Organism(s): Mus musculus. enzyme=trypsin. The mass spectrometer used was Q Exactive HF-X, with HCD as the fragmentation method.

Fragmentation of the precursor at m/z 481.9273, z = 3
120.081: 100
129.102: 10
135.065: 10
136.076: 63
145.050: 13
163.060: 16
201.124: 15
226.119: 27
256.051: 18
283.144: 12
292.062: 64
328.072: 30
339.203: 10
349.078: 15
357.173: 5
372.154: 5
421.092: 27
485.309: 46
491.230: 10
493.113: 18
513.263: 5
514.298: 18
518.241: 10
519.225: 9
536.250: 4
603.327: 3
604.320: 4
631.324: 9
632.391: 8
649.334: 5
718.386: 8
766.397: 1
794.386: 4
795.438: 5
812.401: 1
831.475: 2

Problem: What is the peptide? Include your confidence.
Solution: QPYFIYFPQIK (prob. 99%)

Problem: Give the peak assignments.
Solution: 485.309 [y4], 795.438 [y6], 226.119 [b2], 536.250 [b4], 649.334 [b5], 812.401 [b6], 129.102 [y1-H2O], 372.154 [b3-NH3], 518.241 [b4-H2O], 519.225 [b4-NH3], 631.324 [b5-H2O], 794.386 [b6-H2O], 339.203 [internal PQI], 120.081 [imm. F], 136.076 [imm. Y]